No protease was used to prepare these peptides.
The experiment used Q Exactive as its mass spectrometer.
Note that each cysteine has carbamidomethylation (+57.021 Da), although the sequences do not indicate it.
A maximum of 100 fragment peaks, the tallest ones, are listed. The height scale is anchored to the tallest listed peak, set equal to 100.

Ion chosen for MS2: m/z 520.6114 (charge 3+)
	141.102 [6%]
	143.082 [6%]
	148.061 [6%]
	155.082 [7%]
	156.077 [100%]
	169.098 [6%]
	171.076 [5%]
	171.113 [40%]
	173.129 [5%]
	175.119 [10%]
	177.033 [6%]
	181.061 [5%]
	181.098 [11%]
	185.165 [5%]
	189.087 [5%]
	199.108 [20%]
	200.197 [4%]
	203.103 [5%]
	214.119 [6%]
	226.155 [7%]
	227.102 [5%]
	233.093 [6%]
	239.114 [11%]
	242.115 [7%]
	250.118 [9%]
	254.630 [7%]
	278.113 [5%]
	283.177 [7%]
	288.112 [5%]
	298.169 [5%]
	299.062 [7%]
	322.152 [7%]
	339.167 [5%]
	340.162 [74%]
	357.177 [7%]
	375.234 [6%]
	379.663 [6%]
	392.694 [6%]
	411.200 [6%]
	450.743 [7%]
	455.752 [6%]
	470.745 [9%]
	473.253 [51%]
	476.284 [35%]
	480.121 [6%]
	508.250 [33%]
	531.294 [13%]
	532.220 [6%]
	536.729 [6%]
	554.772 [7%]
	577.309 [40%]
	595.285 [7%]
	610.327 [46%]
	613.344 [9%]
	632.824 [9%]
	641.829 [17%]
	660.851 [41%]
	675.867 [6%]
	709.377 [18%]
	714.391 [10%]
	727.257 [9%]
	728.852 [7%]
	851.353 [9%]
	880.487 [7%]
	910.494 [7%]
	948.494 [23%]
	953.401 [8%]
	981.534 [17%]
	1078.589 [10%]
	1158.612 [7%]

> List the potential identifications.
AAPTSALGPKASPAPSH, very high, 99%

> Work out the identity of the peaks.
141.102 [int AP-CO], 143.082 [b2], 155.082 [int GP], 156.077 [y1], 169.098 [int AP], 171.076 [int TS-H2O], 171.113 [int LG], 181.098 [int PT-H2O], 189.087 [int TS], 199.108 [int PT], 226.155 [int PK], 254.630 [y5++], 283.177 [int GPK], 322.152 [y3-H2O], 340.162 [y3], 357.177 [int APTS], 411.200 [y4], 473.253 [y15+++], 508.250 [y5], 531.294 [y11++], 595.285 [y6], 610.327 [y13++], 660.851 [y14++], 709.377 [y15++], 948.494 [y10]